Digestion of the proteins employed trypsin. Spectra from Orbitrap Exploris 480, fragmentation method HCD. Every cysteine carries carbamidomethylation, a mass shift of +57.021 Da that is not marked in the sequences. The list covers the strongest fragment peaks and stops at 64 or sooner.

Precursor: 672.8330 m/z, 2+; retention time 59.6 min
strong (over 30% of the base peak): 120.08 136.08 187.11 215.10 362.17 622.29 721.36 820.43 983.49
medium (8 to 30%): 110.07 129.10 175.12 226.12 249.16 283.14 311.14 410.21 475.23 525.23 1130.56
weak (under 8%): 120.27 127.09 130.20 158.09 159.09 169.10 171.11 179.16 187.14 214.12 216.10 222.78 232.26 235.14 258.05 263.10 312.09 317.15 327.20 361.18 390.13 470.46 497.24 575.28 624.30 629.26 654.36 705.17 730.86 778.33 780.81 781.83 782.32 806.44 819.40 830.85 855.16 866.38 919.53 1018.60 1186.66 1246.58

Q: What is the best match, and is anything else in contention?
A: DVFYVVFNGER (0.99)

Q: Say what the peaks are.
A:
  120.08 immonium F
  136.08 immonium Y
  158.09 y1-17
  175.12 y1
  187.11 a2
  215.10 b2
  283.14 internal-FY-28
  311.14 internal-FY
  361.18 y3
  362.17 b3
  410.21 internal-VFY
  475.23 y4
  497.24 a4
  525.23 b4
  622.29 y5
  624.30 b5
  721.36 y6
  820.43 y7
  983.49 y8
  1130.56 y9

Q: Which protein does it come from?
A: Strictosidine synthase conserved region domain-containing protein (HID58_026516, A0ABQ8CP56, Brassica napus), residues 181 to 191 (shared; other genes: 2).

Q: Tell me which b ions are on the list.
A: b2, b3, b4 and b5.

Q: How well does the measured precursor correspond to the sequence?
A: From the calculated m/z, 672.8328, an error of +0.3 ppm follows.